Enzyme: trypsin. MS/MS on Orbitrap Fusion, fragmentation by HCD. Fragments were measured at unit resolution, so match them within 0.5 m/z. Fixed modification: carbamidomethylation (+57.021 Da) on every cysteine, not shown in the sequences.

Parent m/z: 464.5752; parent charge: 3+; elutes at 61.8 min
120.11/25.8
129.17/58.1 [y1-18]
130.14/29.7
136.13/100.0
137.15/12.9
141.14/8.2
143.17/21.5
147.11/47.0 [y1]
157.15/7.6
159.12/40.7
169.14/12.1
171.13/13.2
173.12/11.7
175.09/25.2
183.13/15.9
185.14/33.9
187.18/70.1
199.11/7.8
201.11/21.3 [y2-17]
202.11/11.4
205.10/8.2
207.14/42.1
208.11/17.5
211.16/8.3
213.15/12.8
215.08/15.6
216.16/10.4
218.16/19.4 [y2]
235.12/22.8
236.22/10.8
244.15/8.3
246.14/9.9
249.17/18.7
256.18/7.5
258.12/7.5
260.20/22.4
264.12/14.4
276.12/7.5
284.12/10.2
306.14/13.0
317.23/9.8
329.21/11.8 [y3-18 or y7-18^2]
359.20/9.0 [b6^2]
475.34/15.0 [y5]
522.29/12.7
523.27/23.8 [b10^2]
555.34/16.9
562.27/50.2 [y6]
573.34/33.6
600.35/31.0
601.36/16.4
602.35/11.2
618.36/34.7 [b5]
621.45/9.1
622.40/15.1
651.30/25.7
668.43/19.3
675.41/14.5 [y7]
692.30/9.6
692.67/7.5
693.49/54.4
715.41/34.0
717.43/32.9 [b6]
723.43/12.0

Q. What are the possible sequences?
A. KCITDVLSGAEAK 0.99

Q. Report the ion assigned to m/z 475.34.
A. Peak at m/z 475.34, assigned y5: the last 5 residues (GAEAK), charge 1+.